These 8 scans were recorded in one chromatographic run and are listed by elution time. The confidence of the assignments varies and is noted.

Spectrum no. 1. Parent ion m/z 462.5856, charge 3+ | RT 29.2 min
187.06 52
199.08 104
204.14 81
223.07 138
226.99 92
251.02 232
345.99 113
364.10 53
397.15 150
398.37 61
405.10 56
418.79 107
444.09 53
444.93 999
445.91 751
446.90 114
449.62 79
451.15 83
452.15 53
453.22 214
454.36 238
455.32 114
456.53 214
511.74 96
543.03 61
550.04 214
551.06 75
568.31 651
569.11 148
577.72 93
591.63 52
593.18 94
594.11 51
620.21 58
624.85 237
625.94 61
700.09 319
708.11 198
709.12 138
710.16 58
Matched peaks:
204.14 y2
593.18 y5
708.11 y6
418.79 y7^2
511.74 y9^2
568.31 y10^2
624.85 y11^2
251.02 b2
364.10 b3
550.04 b5
226.99 b6^3
397.15 b7^2
591.63 b10^2
620.21 b11^2
187.06 y2-NH3
223.07 a2
456.53 precursor-H2O^3
551.06 b5 M+1
Best match: HIIGEKDEFIGK 99%

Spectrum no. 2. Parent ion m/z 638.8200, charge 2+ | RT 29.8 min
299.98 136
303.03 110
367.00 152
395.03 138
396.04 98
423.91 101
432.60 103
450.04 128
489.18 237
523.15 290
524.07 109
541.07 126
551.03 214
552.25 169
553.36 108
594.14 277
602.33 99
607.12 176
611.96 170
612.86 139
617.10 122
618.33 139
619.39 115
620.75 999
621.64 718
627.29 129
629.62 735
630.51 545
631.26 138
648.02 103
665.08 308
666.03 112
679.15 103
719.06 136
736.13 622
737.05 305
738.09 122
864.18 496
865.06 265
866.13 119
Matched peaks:
303.03 y2
450.04 y3
551.03 y4
665.08 y5
736.13 y6
864.18 y7
432.60 y7^2
489.18 y8^2
299.98 b3
541.07 b5
395.03 b4-H2O
523.15 b5-H2O
594.14 b6-H2O
629.62 precursor-H2O^2
666.03 y5 M+1
737.05 y6 M+1
865.06 y7 M+1
Best match: EGLLQANTM[Oxidation]QR 99%

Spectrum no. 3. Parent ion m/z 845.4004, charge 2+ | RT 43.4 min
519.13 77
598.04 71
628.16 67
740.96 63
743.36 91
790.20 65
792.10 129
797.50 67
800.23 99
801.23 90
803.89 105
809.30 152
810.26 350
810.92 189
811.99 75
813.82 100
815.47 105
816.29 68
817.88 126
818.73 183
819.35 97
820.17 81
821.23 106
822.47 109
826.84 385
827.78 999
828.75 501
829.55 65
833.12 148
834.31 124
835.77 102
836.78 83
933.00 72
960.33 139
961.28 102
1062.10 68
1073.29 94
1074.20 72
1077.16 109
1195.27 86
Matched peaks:
519.13 y5
628.16 b6
810.26 b8-H2O
Best match: LNDVSVEAEDVAGESR 90%

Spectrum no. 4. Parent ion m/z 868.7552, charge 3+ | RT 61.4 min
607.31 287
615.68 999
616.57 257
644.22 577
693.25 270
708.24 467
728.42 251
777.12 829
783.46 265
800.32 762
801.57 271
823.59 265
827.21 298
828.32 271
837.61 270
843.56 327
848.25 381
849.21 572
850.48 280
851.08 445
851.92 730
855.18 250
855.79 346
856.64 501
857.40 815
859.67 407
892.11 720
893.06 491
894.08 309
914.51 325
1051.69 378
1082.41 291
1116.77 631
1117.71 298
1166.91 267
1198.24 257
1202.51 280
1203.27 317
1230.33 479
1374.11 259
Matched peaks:
777.12 y6
892.11 y7
1230.33 y10
615.68 y10^2
644.22 y11^2
708.24 y12^2
1116.77 y19^2
1202.51 y21^2
800.32 b15^2
857.40 b16^2
914.51 b17^2
1082.41 b20-H2O^2
893.06 y7 M+1
Best match: TVGDPFKSDIEQGPQIDPEQFEK 90%

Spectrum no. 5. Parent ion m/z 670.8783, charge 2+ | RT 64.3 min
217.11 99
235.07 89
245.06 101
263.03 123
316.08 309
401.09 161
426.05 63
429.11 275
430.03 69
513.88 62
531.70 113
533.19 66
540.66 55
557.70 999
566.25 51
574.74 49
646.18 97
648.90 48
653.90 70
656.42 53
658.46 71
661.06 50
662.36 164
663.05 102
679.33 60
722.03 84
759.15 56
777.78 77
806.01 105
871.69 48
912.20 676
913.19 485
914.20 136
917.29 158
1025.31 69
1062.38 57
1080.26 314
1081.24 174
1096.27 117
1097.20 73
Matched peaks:
912.20 y8
245.06 b2
316.08 b3
429.11 b4
217.11 a2
401.09 a4
430.03 b4 M+1
913.19 y8 M+1
Best match: MIAIPLEELPSK 85%; none of these 15%

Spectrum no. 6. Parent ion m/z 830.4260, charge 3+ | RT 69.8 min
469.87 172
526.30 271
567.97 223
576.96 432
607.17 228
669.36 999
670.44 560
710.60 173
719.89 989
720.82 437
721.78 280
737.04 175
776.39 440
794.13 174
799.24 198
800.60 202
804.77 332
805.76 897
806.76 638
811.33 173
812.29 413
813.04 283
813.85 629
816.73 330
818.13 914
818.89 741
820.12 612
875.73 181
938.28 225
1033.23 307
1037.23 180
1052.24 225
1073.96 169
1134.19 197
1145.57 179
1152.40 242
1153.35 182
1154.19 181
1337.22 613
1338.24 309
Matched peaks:
607.17 y5
1337.22 y11
669.36 y11^2
719.89 y12^2
776.39 y13^2
875.73 y15^2
1073.96 y19^2
938.28 b10
526.30 b11^2
1152.40 b12
576.96 b12^2
813.85 b16^2
710.60 y12-H2O^2
811.33 a9
1153.35 b12 M+1
1338.24 y11 M+1
Best match: IASAPSNVVVLTPDNFQEVVM[Oxidation]DK 90%

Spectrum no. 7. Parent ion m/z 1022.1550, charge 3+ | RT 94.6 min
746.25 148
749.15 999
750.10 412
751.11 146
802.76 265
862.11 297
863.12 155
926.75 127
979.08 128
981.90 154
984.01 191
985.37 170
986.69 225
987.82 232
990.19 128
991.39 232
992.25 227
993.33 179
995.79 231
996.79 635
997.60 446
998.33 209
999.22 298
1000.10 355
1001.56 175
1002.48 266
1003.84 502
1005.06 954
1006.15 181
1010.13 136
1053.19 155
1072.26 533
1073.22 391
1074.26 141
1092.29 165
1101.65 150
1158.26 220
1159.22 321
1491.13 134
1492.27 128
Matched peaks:
749.15 y6
862.11 y7
1072.26 y9
1000.10 y17^2
746.25 b13^2
802.76 b14^2
996.79 b17^2
1101.65 b19^2
1158.26 b20^2
991.39 y17-H2O^2
987.82 b17-H2O^2
750.10 y6 M+1
863.12 y7 M+1
1073.22 y9 M+1
Best match: TLC[Carbamidomethyl]EDSDPM[Oxidation]DVLVLMQEPILPGC[Carbamidomethyl]FLR 55%; TLC[Carbamidomethyl]EDSDPMDVLVLM[Oxidation]QEPILPGC[Carbamidomethyl]FLR 5%; none of these 40%

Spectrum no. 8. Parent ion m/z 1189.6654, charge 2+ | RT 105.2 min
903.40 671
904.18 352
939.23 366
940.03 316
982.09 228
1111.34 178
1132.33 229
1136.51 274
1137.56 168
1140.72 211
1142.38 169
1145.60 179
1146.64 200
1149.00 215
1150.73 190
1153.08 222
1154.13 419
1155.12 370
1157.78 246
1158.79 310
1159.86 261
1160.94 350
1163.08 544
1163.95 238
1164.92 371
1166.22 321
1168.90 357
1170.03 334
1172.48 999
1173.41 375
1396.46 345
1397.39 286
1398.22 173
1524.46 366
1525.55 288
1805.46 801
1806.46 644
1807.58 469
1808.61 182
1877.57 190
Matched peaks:
903.40 y18^2
939.23 y19^2
1132.33 y23^2
Best match: DADSIAPAIQGADVLIILTSAVPK 90%

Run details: The protease here was trypsin. These are CID spectra. Fragment m/z values are accurate only to about 0.5.